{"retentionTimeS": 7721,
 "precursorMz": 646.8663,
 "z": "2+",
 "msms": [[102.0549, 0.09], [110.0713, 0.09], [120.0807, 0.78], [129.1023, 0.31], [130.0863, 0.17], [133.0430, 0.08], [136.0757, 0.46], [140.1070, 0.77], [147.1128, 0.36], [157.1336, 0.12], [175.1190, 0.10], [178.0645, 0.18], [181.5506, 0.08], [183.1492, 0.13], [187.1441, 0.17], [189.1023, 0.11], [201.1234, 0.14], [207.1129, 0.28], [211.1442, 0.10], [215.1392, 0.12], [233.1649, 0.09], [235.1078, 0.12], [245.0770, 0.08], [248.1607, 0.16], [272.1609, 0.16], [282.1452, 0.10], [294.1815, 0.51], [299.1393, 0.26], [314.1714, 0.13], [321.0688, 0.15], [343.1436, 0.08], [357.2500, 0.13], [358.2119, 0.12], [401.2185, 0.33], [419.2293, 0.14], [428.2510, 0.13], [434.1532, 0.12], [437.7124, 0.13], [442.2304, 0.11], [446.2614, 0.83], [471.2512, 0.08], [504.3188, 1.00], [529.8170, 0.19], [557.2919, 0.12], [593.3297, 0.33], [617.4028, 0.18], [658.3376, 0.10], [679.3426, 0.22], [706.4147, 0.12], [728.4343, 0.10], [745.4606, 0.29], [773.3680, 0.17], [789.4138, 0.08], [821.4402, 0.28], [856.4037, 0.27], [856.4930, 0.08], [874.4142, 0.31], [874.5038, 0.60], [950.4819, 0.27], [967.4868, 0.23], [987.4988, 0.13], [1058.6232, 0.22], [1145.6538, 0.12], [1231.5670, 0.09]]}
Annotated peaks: 102.0549 is immonium E; 120.0807 is immonium F; 129.1023 is y1-H2O; 130.0863 is y1-NH3; 147.1128 is y1; 207.1129 is a2; 235.1078 is b2; 294.1815 is y2; 358.2119 is internal PIF; 401.2185 is b3-H2O; 419.2293 is b3; 442.2304 is internal K[Propionyl]EQ; 504.3188 is y4; 529.8170 is y8(2+); 617.4028 is y5; 728.4343 is y6-NH3; 745.4606 is y6; 789.4138 is b6; 856.4930 is y7-H2O; 874.5038 is y7; 1058.6232 is y8; 1145.6538 is y9
Peptide matches:
1. FSK[Propionyl]EQLPIFK 90%
PTMs: propionylation on K3
Calculated mass: 1291.7176 Da
Mass error: +0.3 ppm
Share of listed intensity explained: 44%
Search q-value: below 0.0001
Organism: Homo sapiens
Precursor neutral mass: 1291.718 Da
Residues the ladder does not order: P7-I8

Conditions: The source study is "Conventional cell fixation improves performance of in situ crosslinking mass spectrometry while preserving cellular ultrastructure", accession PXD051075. Organisms in this study: Escherichia coli and Homo sapiens. Recorded for this sample: strain: A549; material: cells; treatment: no fixation; dose: 1 mM labeling reagent; time: 30 min labeling; medium: Ham's F-12K with 10% FBS. Protein digestion was performed with trypsin. Setup: Orbitrap Eclipse, HCD.